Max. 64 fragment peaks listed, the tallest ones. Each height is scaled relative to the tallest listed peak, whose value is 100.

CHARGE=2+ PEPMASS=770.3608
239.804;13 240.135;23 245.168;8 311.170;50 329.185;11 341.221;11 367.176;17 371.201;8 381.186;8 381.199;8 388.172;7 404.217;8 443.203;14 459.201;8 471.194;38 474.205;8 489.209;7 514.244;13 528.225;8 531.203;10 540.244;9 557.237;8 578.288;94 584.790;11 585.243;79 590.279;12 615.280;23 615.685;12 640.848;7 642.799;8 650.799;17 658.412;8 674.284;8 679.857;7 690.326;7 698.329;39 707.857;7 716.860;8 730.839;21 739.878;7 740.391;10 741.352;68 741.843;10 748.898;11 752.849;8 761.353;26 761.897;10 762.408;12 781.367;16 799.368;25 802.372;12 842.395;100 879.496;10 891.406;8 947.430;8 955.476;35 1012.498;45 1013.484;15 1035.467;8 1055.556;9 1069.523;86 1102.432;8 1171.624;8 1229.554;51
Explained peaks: y4 404.217; y6 578.288; y7 741.352; y8 842.395; y9 955.476; y10 1012.498; y11 1069.523; y12 1229.554; y12^2 615.280; y13^2 650.799; b3 240.135; b4 311.170; b5 471.194; b6 528.225; b7 585.243; b8 698.329; b9 799.368; b9-18 781.367; a5 443.203; prec-18^2 761.353
Candidate: [+26.0157]-GGVAC[+57.0215]GGLTYSSTAGR [probable]
Monoisotopic mass: 1538.7147 Da; Precursor error: -5.0 ppm; Intensity explained: 66%; Cleavages seen: 9 of 15; Neutral mass: 1538.707 Da; Residues the ladder does not order: G1-V3, T13-R16

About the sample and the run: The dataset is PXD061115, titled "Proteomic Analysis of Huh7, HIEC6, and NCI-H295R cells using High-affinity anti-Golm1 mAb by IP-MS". The sample under study is from Homo sapiens. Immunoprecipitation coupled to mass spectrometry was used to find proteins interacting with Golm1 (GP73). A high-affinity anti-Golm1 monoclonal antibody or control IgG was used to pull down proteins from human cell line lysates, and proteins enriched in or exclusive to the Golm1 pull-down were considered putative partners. Recorded for this sample: strain: HIEC-6; treatment: control IgG pull-down; extract: immunoprecipitation. Proteins were proteolysed with trypsin. Acquired on Bruker Daltonics timsTOF series.